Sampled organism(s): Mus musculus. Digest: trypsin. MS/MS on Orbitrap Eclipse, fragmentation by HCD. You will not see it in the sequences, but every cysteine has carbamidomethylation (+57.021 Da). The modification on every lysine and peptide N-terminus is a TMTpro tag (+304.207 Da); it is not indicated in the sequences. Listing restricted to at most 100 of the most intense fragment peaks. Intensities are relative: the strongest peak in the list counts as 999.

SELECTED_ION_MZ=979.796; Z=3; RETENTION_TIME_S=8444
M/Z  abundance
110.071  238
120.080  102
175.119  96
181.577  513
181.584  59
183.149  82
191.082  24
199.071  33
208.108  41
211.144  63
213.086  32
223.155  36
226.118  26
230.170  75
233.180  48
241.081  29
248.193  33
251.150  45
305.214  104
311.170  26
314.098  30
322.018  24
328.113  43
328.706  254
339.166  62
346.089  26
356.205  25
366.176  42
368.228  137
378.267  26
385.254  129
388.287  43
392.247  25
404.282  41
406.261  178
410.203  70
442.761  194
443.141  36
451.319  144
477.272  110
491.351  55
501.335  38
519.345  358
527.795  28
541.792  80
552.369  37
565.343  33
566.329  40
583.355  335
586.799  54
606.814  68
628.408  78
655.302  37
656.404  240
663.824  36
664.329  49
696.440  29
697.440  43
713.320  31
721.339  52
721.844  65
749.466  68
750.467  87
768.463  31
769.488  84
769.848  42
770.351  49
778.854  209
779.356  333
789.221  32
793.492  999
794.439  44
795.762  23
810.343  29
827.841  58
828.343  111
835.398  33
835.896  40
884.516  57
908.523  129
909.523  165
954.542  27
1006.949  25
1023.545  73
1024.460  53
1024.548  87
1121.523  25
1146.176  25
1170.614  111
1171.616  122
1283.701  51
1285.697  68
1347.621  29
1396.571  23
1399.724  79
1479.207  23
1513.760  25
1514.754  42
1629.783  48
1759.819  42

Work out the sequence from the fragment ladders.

Since the precursor at m/z 979.796 has charge 3+, its neutral mass is 2936.366 Da.

y ladder, read from the C-terminal end, beginning with water plus a proton (19.018):
y1 175.119: +156.101 = R
y3 385.254: +210.135 = perhaps L/I + P (order unknown)
y5 583.355: +198.101 = perhaps P + T (order unknown)
y6 696.440: +113.085 = L/I
y7 793.492: +97.052 = P
y8 908.523: +115.031 = D
y9 1023.545: +115.022 = D
y10 1170.614: +147.069 = F
y11 1283.701: +113.087 = L/I
y13 1513.760: +230.059 = perhaps D + D
Last y ion to MH+: 1423.61 = a stretch of undetermined residues

b ions: N-terminus first, starting mass one proton (1.007):
b1 406.261: +405.254 = T with the terminal +304.21
b2 519.345: +113.084 = L/I
b3 656.404: +137.059 = H
b4 769.488: +113.084 = L/I
b5 884.516: +115.028 = D

Between the cleavages of b 884.516 and y 1513.760, by the precursor mass: 540.10 = a stretch of undetermined residues

That gives TLHLD[gap 540.10][gap 230.059]LFDDPL[gap 198.101][gap 210.135]R; these steps do not settle the rest. L = Leu or Ile.

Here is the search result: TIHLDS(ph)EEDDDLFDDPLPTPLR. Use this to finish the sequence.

The gap of 540.10 is S(ph)EED, calculated 540.110.
The gap of 230.059 is DD, calculated 230.054.
The gap of 198.101 is PT, calculated 198.100.
The gap of 210.135 is PL, calculated 210.137.
The peptide's calculated mass is 2936.365 Da.

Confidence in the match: 99%
Annotated peaks: 110.07 imm. H; 120.08 imm. F; 175.12 y1; 183.15 internal-PL-CO; 211.14 internal-PL; 213.09 internal-DP; 223.16 internal-IH-CO; 251.15 internal-IH; 305.21 tag ion; 328.11 internal-DDP; 328.71 b3²⁺; 346.09 internal-DDD; 366.18 internal-HLD; 368.23 y3-NH3; 378.27 a1; 385.25 y3; 406.26 b1; 442.76 b5²⁺; 477.27 b6-H3PO4²⁺; 491.35 a2; 501.34 b2-H2O; 519.35 b2; 541.79 b7-H3PO4²⁺; 565.34 y5-H2O; 566.33 y5-NH3; 583.36 y5; 628.41 a3; 655.30 b8²⁺; 656.40 b3; 663.82 b9-H3PO4²⁺; 664.33 b9-H3PO4²⁺+i; 696.44 y6; 721.34 b10-H3PO4²⁺; 721.84 b10-H3PO4²⁺+i; 769.49 b4; 778.85 b11-H3PO4²⁺; 779.36 b11-H3PO4²⁺+i; 793.49 y7; 827.84 b11²⁺; 828.34 b11²⁺+i; 835.40 b12-H3PO4²⁺; 835.90 b12-H3PO4²⁺+i; 884.52 b5; 908.52 y8; 1023.55 y9; 1024.55 y9+i; 1170.61 y10; 1171.62 y10+i; 1283.70 y11; 1513.76 y13; 1514.75 y13+i